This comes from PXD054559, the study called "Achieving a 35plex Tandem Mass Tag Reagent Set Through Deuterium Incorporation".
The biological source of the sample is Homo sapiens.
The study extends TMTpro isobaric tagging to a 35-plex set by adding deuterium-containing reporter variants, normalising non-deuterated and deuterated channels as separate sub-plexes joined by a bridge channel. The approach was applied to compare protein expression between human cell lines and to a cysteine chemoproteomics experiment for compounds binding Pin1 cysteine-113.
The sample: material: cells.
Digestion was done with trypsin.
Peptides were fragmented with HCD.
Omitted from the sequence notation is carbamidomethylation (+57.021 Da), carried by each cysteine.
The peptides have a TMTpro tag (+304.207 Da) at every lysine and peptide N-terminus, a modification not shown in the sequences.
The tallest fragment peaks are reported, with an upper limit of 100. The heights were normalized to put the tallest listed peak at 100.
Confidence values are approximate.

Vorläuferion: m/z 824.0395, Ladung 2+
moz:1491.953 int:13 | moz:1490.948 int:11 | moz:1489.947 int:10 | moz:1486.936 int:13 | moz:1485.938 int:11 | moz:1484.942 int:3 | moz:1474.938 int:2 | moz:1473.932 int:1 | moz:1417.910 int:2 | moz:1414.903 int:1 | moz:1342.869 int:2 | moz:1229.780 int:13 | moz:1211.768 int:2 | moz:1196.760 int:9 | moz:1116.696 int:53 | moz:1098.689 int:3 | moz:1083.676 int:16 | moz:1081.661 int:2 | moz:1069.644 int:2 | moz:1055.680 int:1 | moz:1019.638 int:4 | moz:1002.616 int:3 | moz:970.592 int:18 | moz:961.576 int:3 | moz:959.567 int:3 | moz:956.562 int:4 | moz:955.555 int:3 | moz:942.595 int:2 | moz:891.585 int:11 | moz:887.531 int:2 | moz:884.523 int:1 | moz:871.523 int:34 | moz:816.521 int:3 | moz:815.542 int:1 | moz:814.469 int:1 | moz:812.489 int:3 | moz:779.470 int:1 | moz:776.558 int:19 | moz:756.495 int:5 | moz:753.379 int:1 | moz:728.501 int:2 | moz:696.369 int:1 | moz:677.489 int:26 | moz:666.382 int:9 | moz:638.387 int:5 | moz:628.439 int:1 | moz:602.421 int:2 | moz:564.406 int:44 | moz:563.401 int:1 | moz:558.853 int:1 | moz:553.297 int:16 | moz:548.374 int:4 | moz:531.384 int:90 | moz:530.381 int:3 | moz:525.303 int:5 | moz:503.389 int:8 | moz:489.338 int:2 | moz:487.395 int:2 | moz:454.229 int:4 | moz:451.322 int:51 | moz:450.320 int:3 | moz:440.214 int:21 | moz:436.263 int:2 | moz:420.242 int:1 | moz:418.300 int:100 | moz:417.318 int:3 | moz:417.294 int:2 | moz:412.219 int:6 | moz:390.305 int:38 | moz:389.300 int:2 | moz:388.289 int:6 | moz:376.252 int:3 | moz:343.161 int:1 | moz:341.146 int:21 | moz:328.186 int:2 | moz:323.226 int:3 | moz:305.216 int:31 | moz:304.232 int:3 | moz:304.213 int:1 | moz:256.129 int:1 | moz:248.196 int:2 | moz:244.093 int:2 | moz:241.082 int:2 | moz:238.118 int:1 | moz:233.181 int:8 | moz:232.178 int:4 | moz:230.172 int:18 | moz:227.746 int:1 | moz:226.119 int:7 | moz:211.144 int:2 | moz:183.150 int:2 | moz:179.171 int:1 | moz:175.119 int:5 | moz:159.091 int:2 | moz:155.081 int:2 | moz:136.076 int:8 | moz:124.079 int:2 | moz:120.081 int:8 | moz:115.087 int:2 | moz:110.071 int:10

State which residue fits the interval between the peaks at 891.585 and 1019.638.
A residue mass of 128.059, that of glutamine (Q), matches the observed gap of 128.053.

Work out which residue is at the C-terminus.
K, that is, lysine.

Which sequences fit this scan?
1. ILPQDVILK, 0.99

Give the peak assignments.
internal LP-CO = 183.150; internal LP = 211.144; internal PQ = 226.119; internal QD = 244.093; whole tag = 305.216; internal DVI = 328.186; internal PQD = 341.146; internal QDV = 343.161; a1 = 390.305; b1 = 418.300; internal PQDV = 440.214; y1 = 451.322; internal LPQD = 454.229; a2 = 503.389; b2 = 531.384; internal PQDVI = 553.297; y7 2+ = 558.853; y2 = 564.406; b3 = 628.439; internal PQDVIL = 666.382; y3 = 677.489; a4 = 728.501; b4 = 756.495; y4 = 776.558; b5 = 871.523; y5 = 891.585; a6 = 942.595; b6 = 970.592; y6-NH3 = 1002.616; y6 = 1019.638; a7 = 1055.680; b7 = 1083.676; y7-H2O = 1098.689; y7 = 1116.696; b8 = 1196.760; y8-H2O = 1211.768; y8 = 1229.780

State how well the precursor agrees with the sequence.
The theoretical value, m/z 824.0387, yields a relative error of +1.0 ppm.

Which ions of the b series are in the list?
b1, b2, b3, b4, b5, b6, b7 and b8.

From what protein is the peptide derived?
Probable ATP-dependent RNA helicase DDX27 (DDX27, Q96GQ7), residues 559 to 567.

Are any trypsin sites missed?
No, none.